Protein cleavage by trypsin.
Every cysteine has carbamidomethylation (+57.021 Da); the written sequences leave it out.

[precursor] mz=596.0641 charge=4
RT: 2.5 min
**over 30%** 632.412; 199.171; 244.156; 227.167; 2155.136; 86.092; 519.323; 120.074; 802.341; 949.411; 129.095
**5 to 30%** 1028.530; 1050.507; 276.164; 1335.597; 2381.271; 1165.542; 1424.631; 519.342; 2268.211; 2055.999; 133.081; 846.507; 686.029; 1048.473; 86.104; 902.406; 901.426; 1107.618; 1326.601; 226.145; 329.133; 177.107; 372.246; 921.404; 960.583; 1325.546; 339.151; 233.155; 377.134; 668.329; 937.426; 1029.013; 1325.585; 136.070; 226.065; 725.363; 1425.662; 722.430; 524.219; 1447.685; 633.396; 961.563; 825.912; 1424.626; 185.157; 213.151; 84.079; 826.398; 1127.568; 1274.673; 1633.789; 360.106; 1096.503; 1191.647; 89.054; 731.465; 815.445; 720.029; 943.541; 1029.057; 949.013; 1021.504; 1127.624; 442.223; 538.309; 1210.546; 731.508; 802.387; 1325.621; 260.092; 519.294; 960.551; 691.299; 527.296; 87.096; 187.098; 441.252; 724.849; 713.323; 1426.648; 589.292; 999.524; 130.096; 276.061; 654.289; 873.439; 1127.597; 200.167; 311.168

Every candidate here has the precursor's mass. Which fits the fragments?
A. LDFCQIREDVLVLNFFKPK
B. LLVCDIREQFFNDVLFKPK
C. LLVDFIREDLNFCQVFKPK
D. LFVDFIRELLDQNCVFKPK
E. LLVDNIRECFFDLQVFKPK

(B)

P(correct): 99%
Fragment matches: 632.412: y5, 2155.136: y17, 519.323: y4, 1028.530: y16(2+), 2381.271: parent, 2268.211: y18, 2055.999: y16, 846.507: y7, 1107.618: y9, 825.912: b13(2+), 84.079: imm K-17, 1274.673: b10, 1633.789: b13-17, 943.541: y8-17, 960.551: y8, 527.296: int IREQ, 999.524: b8, 1127.597: b9